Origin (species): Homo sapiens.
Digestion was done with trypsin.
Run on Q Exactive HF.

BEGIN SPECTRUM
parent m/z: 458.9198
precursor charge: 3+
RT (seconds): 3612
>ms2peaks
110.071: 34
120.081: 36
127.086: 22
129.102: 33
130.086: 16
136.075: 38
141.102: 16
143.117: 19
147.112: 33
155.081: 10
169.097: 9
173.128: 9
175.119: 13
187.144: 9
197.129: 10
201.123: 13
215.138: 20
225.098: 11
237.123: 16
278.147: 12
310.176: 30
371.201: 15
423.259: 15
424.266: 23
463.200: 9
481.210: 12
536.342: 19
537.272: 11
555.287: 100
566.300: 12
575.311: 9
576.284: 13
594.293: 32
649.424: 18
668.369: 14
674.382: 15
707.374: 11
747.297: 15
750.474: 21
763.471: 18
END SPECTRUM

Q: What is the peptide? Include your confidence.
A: LSM(+15.99)FVLLPSHSK
Certainty: high

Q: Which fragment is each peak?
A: 555.287: y5 | 120.081: imm. F | 110.071: imm. H | 147.112: y1 | 129.102: y1-H2O | 594.293: b5 | 130.086: y1-NH3 | 371.201: y3 | 668.369: y6 | 576.284: b5-H2O | 201.123: b2 | 278.147: y5 2+ | 481.210: int SM(+15.99)FV | 566.300: a5 | 225.098: int SH | 707.374: b6 | 537.272: y5-H2O | 173.128: a2

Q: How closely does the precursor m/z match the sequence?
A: Compared with the calculated m/z (458.9198), the error amounts to -0.1 ppm.

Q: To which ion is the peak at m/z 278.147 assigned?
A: The ion observed at m/z 278.147 is y5 2+. It represents the last 5 residues (PSHSK), charge 2+.

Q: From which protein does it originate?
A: Serpin B12 (SERPINB12, Q96P63), residues 252 to 263.